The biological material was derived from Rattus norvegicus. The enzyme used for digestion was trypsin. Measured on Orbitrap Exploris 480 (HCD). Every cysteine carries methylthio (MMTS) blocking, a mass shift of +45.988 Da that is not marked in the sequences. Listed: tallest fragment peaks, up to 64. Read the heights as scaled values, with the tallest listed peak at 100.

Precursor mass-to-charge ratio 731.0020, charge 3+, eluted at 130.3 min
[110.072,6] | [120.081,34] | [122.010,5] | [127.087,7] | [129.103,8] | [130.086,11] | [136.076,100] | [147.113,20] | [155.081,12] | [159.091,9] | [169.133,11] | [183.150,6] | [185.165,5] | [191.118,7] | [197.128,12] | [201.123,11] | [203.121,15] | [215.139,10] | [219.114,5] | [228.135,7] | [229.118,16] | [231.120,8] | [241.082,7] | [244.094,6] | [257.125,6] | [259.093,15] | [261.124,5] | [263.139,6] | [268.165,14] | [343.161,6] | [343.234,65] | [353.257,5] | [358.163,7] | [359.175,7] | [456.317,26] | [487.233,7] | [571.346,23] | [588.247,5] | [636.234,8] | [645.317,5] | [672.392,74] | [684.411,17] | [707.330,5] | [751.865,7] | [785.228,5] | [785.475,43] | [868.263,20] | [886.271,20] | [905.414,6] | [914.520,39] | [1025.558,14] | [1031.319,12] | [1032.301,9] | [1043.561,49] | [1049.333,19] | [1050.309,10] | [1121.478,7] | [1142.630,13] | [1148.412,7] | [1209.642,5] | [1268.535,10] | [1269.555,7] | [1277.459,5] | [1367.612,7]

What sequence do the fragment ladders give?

A precursor at m/z 731.0020 with charge 3+ means a neutral mass of 2189.984 Da.

y series, read from the C-terminus, beginning at water plus a proton (19.018):
y1 147.113: +128.095 = K
y3 343.234: +196.121 = perhaps P + V (order unknown)
y4 456.317: +113.083 = L/I
y5 571.346: +115.029 = D
y6 672.392: +101.046 = T
y7 785.475: +113.083 = L/I
y8 914.520: +129.045 = E
y9 1043.561: +129.041 = E
y10 1142.630: +99.069 = V
Last y -> MH+ (whole peptide): 1048.36 = a stretch of undetermined residues

b-ion ladder, read starting at the N-terminus, from a single proton (1.007):
b? 359.175: +358.168 = a stretch of undetermined residues
b? 487.233: +128.058 = Q
b? 636.234: +149.001 = C(+45.99)
b? 785.228: +148.994 = C(+45.99)
b? 886.271: +101.043 = T
b? 1049.333: +163.062 = Y
b? 1148.412: +99.079 = V
b? 1277.459: +129.047 = E

These steps get as far as [gap 358.168]QCCTYVEELTDL[gap 196.121]K, leaving the gaps open. L stands for leucine or isoleucine, which have the same mass.

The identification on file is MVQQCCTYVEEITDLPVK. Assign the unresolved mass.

MVQ weighs 358.167, for the gap of 358.168.
PV weighs 196.121, for the gap of 196.121.
The peptide's calculated mass is 2189.954 Da.

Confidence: high
Peak labels: 147.113 y1+, 343.234 y3+, 456.317 y4+, 571.346 y5+, 672.392 y6+, 785.475 y7+, 914.520 y8+, 1043.561 y9+, 1142.630 y10+, 359.175 b3+, 487.233 b4+, 636.234 b5+, 785.228 b6+, 886.271 b7+, 1049.333 b8+, 1148.412 b9+, 1277.459 b10+, 129.103 y1-H2O+, 130.086 y1-NH3+, 1025.558 y9-H2O+, 868.263 b7-H2O+, 1031.319 b8-H2O+, 1032.301 b8-NH3+, 203.121 a2+, 169.133 internal-PV-CO, 197.128 internal-PV, 201.123 internal-VE-CO, 215.139 internal-IT, 228.135 internal-VQ, 229.118 internal-VE, 241.082 internal-EE-H2O, 257.125 internal-QQ, 259.093 internal-EE, 263.139 internal-YV, 358.163 internal-VEE, 136.076 imm(Y)